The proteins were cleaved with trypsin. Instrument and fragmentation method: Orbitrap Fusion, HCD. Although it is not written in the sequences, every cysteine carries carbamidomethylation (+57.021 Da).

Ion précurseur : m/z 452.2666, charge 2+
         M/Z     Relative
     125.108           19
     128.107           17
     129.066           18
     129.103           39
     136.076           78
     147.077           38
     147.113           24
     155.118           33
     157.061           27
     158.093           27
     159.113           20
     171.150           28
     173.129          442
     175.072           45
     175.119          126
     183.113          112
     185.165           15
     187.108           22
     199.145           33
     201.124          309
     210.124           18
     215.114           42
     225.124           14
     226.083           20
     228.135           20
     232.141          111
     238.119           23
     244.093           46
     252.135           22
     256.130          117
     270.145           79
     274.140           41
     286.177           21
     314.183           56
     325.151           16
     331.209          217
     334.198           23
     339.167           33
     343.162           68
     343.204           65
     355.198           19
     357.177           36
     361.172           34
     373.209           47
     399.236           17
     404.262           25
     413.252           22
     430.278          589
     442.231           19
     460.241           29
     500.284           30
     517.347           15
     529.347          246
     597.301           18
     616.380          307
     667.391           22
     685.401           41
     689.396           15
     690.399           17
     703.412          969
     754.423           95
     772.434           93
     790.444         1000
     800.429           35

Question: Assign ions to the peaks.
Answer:
y8: 790.44
y7: 703.41
y4: 430.28
a2: 173.13
b2: 201.12
y6: 616.38
y5: 529.35
y3: 331.21
y1: 175.12
int. SSV-H2O: 256.13
b2-H2O: 183.11
y2: 232.14
y8-H2O: 772.43
b3-H2O: 270.15
y7-H2O^2: 343.20
y3-NH3: 314.18
int. SSVV: 373.21
int. SS: 175.07
y2-NH3: 215.11
int. SSV: 274.14
y7-H2O: 685.40
int. SS-CO: 147.08
b4-H2O: 357.18
int. SSSV: 361.17
int. VV: 199.15
int. VV-CO: 171.15
int. SS-H2O: 157.06
y1-NH3: 158.09
y4-NH3: 413.25
int. SV: 187.11
int. SVV: 286.18
int. SV-CO: 159.11

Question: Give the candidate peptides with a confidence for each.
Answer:
#1 ISSSVVVGR: 99%

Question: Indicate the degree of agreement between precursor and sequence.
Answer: Calculated m/z 452.2665 implies an error of +0.1 ppm.

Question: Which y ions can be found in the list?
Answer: y1, y2, y3, y4, y5, y6, y7 and y8.

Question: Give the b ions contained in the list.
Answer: b2.

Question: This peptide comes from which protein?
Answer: 2,3,4,5-tetrahydropyridine-2,6-dicarboxylate N-succinyltransferase (dapD, A0AA86E3B5, Sulfurospirillum multivorans), residues 271 to 279.